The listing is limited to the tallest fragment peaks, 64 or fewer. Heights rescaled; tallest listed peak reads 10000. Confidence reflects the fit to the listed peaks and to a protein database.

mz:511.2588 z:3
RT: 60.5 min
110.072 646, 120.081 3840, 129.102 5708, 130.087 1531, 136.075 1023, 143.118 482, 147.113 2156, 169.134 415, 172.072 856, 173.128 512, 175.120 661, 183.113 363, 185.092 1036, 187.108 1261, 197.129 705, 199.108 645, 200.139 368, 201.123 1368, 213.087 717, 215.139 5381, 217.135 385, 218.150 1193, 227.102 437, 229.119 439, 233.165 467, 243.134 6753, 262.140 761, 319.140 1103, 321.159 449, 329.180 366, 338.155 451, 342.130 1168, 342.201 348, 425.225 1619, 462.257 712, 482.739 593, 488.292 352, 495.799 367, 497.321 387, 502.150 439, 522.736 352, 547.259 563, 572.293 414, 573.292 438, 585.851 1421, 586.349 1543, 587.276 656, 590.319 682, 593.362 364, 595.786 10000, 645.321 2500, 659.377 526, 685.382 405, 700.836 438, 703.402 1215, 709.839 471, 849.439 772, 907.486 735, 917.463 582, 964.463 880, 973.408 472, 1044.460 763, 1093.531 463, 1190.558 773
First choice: LEVPEDLRQMCAK (99%)
PTMs: none
Chemical formula: C64H110N18O21S2
Share of listed intensity explained: 64%
Backbone bonds with an ion: 9 of 12
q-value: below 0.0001
Taxon: Mus musculus
Order taken from the database: L7-M10
Marked peaks: [(129.102, "y1-H2O"), (130.087, "y1-NH3"), (147.113, "y1"), (169.134, "internal-VP-CO"), (197.129, "internal-VP"), (199.108, "internal-PE-CO"), (200.139, "y2-H2O"), (201.123, "y2-NH3"), (215.139, "a2"), (218.150, "y2"), (227.102, "internal-PE"), (229.119, "internal-EV"), (243.134, "b2"), (321.159, "y3"), (342.130, "internal-PED"), (342.201, "b3"), (425.225, "y7++"), (482.739, "y8++"), (547.259, "y9++"), (587.276, "y10-NH3++"), (595.786, "y10++"), (645.321, "y11++"), (700.836, "y12-H2O++"), (709.839, "y12++"), (849.439, "y7"), (964.463, "y8"), (1190.558, "y10")]

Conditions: The sample was taken from Mus musculus. Sample details: strain: NRAS-mutated mouse melanoma cells; material: cultured melanoma cells; medium: HAM F-12 with 10% fetal bovine serum; extract: anti-ARAF immunoprecipitation, on-bead tryptic digest. Digestion of the proteins employed trypsin. MS2 spectra: HCD, acquired on Q Exactive HF-X.